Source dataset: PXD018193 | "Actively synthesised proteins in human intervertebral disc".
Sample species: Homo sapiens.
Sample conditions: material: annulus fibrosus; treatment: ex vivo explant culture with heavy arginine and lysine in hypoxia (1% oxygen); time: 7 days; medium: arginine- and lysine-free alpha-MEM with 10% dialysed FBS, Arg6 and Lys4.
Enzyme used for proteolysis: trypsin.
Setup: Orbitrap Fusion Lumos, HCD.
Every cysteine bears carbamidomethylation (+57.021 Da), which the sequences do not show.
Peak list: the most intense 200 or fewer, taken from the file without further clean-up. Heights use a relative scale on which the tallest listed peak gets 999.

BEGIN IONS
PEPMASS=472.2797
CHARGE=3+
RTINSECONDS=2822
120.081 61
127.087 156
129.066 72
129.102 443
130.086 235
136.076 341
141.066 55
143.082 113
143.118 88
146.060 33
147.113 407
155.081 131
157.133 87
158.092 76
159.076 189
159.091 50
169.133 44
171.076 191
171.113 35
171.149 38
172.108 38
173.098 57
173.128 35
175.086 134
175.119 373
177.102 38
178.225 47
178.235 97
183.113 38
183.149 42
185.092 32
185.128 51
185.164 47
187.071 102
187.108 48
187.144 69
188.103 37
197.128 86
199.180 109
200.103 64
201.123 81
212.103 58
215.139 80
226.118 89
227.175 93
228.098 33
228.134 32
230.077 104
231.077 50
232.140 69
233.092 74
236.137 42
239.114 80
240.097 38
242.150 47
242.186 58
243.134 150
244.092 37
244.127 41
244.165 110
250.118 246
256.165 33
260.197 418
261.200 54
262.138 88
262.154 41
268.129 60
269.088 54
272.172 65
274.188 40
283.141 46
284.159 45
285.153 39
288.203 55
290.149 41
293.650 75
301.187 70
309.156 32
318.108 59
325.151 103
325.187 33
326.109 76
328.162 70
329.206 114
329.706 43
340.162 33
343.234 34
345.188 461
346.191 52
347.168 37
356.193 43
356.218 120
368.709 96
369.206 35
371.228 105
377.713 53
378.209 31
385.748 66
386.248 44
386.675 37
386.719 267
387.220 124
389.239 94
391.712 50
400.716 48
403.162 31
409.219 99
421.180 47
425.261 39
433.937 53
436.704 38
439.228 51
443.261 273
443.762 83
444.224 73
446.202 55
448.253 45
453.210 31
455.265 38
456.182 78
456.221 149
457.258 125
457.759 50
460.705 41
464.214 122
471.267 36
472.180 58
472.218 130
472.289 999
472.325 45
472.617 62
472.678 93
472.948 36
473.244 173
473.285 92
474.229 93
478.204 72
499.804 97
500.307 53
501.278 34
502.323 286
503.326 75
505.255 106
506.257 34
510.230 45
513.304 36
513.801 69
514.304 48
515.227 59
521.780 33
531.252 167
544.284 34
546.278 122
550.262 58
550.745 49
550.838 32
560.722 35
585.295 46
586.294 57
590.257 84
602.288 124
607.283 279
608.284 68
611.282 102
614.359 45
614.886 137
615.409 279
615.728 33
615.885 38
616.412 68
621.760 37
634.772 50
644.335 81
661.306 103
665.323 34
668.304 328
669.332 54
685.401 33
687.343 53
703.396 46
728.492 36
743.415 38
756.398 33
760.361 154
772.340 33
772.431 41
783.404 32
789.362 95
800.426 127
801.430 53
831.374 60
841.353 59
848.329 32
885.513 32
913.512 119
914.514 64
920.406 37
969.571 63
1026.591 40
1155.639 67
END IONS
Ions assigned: y1 +K 147.113 | y3 +LE 389.239 | y4 +L 502.323 | y5 +I 615.409 | b3 +EKL 371.228 | b7 800.426 | b7^2+ 400.716 | b8 +I 913.512 | b8^2+ 457.258 | b9 +L 1026.591 | b9^2+ 513.801 | y1-H2O 129.102 | y1-NH3 130.086 | y8-H2O 969.571 | b7-NH3 783.404 | b7-H2O^2+ 391.712 | b8-H2O^2+ 448.253 | a3 343.234 | a7 772.431 | a8 885.513 | imm(F) 120.081 | b8^2+ M+1 457.759 | y4 M+1 503.326 | b9^2+ M+1 514.304 | y5 M+1 616.412 | b7 M+1 801.430 | b8 M+1 914.514
Sequence: EKLGFPQILLEK [very weak, 35%]